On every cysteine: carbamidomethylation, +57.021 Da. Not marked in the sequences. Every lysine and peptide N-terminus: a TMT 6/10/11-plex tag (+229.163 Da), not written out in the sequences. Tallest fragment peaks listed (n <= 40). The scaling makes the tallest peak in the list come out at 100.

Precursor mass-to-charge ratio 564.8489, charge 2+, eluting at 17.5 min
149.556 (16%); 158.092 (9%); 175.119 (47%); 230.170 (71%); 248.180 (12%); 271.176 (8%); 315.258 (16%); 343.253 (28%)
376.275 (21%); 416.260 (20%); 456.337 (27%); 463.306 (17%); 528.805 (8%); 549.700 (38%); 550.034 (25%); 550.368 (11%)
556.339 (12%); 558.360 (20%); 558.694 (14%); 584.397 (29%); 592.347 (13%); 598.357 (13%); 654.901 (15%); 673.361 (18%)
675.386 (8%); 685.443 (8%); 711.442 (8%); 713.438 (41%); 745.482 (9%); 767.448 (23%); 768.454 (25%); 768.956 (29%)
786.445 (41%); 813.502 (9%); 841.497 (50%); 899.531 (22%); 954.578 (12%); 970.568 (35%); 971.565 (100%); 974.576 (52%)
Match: LIQEQIR, 99%
Elemental formula: C47[13C]4H90N13[15N]O14 | Calculated monoisotopic mass: 1127.6865 Da | Precursor mass error: -2.9 ppm | Bond coverage: 6 of 6 | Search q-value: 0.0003 | Protein match: Uncharacterized protein (CTHT_0056970, G0SCE9) | Protein's organism: Chaetomium thermophilum | Measured neutral mass: 1127.683 Da
Annotated peaks:
149.556 (16%) unassigned; 158.092 (9%) y1-NH3; 175.119 (47%) y1; 230.170 (71%) cleaved tag; 248.180 (12%) unassigned; 271.176 (8%) y2-NH3; 315.258 (16%) a1; 343.253 (28%) b1
376.275 (21%) unassigned; 416.260 (20%) y3; 456.337 (27%) b2; 463.306 (17%) unassigned; 528.805 (8%) unassigned; 549.700 (38%) unassigned; 550.034 (25%) unassigned; 550.368 (11%) unassigned
556.339 (12%) parent-NH3 2+; 558.360 (20%) unassigned; 558.694 (14%) unassigned; 584.397 (29%) b3; 592.347 (13%) unassigned; 598.357 (13%) unassigned; 654.901 (15%) unassigned; 673.361 (18%) y5
675.386 (8%) unassigned; 685.443 (8%) a4; 711.442 (8%) unassigned; 713.438 (41%) b4; 745.482 (9%) unassigned; 767.448 (23%) unassigned; 768.454 (25%) unassigned; 768.956 (29%) unassigned
786.445 (41%) y6; 813.502 (9%) a5; 841.497 (50%) b5; 899.531 (22%) unassigned; 954.578 (12%) b6; 970.568 (35%) unassigned; 971.565 (100%) unassigned; 974.576 (52%) unassigned

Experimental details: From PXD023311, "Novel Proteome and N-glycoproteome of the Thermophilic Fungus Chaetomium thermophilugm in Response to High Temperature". The sample originates from Thermochaetoides thermophila. Enzymatic digestion was performed using trypsin. For these measurements the instrument was Q Exactive Plus and fragmentation was done by HCD.